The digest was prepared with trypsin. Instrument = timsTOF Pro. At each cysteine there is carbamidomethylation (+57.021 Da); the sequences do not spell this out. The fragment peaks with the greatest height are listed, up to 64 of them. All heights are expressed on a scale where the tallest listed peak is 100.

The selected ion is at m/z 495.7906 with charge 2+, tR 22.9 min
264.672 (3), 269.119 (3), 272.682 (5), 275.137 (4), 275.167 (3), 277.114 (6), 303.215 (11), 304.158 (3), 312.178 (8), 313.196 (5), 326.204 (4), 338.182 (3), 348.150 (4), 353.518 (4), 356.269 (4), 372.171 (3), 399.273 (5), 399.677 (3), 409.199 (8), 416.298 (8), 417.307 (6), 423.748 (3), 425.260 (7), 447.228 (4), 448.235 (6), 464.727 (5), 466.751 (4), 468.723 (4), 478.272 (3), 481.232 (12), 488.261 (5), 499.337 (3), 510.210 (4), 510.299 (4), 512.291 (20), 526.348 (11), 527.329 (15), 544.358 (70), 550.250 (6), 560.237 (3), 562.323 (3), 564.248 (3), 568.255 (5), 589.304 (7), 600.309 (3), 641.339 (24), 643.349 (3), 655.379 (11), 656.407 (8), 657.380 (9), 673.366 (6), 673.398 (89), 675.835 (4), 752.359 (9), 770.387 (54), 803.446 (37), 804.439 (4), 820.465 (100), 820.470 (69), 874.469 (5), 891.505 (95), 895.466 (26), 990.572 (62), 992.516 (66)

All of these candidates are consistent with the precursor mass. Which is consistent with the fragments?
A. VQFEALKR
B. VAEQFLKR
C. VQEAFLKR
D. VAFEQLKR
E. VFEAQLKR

It is D, VAFEQLKR.

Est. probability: 99%
Marked peaks: y4^2+ (272.68); y2 (303.22); y3-NH3 (399.27); y3 (416.30); b4 (447.23); y4-H2O (526.35); y4-NH3 (527.33); y4 (544.36); y5 (673.40); y6-NH3 (803.45); y6 (820.47); y7-NH3 (874.47); y7 (891.51); precursor (990.57)